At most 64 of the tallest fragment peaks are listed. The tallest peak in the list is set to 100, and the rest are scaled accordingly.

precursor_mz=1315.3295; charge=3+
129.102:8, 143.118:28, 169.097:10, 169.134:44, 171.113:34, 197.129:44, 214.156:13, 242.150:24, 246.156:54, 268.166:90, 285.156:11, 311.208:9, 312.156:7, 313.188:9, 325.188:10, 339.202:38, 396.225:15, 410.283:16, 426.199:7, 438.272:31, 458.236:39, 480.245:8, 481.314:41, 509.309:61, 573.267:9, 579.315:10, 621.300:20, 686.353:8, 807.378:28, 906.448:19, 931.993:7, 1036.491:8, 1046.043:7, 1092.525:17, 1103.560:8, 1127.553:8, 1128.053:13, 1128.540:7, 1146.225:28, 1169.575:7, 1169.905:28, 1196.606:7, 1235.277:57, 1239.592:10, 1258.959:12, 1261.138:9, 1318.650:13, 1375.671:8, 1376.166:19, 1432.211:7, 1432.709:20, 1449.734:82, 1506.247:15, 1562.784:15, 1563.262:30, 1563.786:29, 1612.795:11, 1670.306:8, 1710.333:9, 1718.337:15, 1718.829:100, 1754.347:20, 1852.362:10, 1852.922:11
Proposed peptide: GIAPVAPDVNFIDDESVDIDGNKIPLFWVWYPDAR
Confidence: 90%
Not ruled out: none
Molecular formula: C184H267N43O54
Mass error: +5.0 ppm
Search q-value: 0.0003
Protein: Gliding motility associated protein GldN (Celly_0756, F0RCB1)
Organism: Cellulophaga lytica
Specificity: one end was not made by the enzyme
Peak annotations:
y2 246.16
y4 458.24
y5 621.30
y6 807.38
y7 906.45
y8 1092.53
y9 1239.59
y11 1449.73
y23²⁺ 1375.67
y24²⁺ 1432.21
y29²⁺ 1718.34
b2 171.11
b3 242.15
b4 339.20
b5 438.27
b6 509.31
y11-NH3 1432.71
a2 143.12
a3 214.16
a4 311.21
a6 481.31
internal AP 169.10
internal PV-CO 169.13
internal PV 197.13
internal APV 268.17
internal PDV 312.16
internal PDVN 426.20
internal PVAPD 480.25
internal PDVNF 573.27
internal PVAPDV 579.32
internal PDVNFI 686.35
y23²⁺ 13C 1376.17

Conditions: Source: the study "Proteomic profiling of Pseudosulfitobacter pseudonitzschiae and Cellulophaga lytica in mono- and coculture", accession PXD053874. The study's record names Cellulophaga lytica and Pseudosulfitobacter pseudonitzschiae. The sample: material: cells from agar colonies; medium: RMAR agar (1.2% agar). The proteins underwent trypsin digestion. Peptides were fragmented with HCD and the spectra were recorded on Orbitrap Exploris 480.